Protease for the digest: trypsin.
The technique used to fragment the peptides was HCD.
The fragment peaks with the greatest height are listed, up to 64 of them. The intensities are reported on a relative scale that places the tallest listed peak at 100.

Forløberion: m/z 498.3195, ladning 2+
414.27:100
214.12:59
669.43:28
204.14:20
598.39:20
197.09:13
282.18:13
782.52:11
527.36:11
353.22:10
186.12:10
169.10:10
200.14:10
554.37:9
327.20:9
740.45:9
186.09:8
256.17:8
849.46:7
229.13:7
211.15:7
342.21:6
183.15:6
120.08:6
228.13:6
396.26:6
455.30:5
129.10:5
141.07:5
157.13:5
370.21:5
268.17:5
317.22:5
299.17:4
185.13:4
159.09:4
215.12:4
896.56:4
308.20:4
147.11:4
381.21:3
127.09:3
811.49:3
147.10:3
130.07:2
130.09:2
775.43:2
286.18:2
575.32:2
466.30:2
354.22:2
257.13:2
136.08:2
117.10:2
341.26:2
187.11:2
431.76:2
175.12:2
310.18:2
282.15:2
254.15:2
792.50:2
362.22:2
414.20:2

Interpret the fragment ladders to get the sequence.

Converting the precursor at m/z 498.3195 (2+) to neutral mass gives 994.624 Da.

y-ion ladder, read starting at the C-terminus, from H2O plus a proton (19.018):
y1 147.11: +128.09 = K
y2 204.14: +57.03 = G
y3 317.22: +113.08 = L/I
y4 414.27: +97.05 = P
y5 527.36: +113.09 = L/I
y6 598.39: +71.03 = A
y7 669.43: +71.04 = A
y8 782.52: +113.09 = L/I
y9 896.56: +114.04 = N
MH+ - last y ion: 99.07 = V

b series, read from the N-terminus, beginning at a proton (1.007):
b2 214.12: +213.11 = a mass that would fit G + R, or N + V
b3 327.20: +113.08 = L/I
b(n) 792.50: +465.30 = a stretch that the mass alone does not identify
Subtract the last b ion from the whole peptide (MH+, less water): 185.12 = a mass that would fit G + K

The peptide VNLAAIPLGK is the match, with a theoretical mass of 994.618 Da. The mass differences alone cannot distinguish L from I.

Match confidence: 99%
Peaks accounted for:
* 414.27 = y4
* 214.12 = b2
* 669.43 = y7
* 204.14 = y2
* 598.39 = y6
* 197.09 = b2-NH3
* 282.18 = internal AIP
* 782.52 = y8
* 527.36 = y5
* 186.12 = a2
* 200.14 = internal NL-CO
* 327.20 = b3
* 256.17 = internal LAA
* 211.15 = internal IP
* 183.15 = internal IP-CO
* 228.13 = internal NL
* 396.26 = y4-H2O
* 129.10 = y1-H2O
* 157.13 = internal LA-CO
* 370.21 = internal NLAA
* 268.17 = internal PLG
* 317.22 = y3
* 299.17 = internal NLA
* 185.13 = internal LA
* 215.12 = b2 M+1
* 896.56 = y9
* 147.11 = y1
* 381.21 = b4-NH3
* 130.09 = y1-NH3
* 187.11 = y2-NH3
* 310.18 = b3-NH3
* 792.50 = b8